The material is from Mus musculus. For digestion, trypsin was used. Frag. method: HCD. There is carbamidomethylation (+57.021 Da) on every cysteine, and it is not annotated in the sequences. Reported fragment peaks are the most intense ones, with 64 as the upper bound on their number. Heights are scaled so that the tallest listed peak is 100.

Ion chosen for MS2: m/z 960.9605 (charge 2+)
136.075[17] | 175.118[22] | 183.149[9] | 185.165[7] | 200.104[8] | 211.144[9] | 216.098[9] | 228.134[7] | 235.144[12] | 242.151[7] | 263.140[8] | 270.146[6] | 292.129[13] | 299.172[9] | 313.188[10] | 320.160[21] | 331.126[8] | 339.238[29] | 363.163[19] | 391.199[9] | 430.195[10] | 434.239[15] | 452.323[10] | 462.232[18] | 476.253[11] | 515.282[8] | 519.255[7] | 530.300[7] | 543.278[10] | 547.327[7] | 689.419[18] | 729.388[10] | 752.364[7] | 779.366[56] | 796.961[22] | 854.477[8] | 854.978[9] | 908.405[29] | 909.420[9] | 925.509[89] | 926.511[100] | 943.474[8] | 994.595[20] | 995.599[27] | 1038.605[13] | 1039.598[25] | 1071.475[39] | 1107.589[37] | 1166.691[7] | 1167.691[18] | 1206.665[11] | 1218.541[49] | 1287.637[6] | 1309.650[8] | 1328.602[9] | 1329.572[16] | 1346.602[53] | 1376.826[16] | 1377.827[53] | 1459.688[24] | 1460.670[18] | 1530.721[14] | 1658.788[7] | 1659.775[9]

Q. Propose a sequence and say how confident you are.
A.
1. VYGAAIQFYEPYSQER (99%)

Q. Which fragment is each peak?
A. 779.366 y6; 1346.602 y10; 1218.541 y9; 1071.475 y8; 908.405 y7; 1459.688 y11; 175.118 y1; 320.160 b3; 363.163 int YGAA; 462.232 b5; 136.075 imm. Y; 1329.572 y10-NH3; 434.239 a5; 1530.721 y12; 292.129 int YGA; 235.144 a2; 313.188 int AIQ; 1328.602 y10-H2O; 391.199 b4; 263.140 b2; 200.104 int GAA; 519.255 y4; 1658.788 y14
Probable co-eluting peptide: VLDSGAPIKIPVGPETLGR (2+), giving 543.278 b6; 729.388 y7; 925.509 y9; 994.595 b10; 1166.691 y11; 1376.826 y13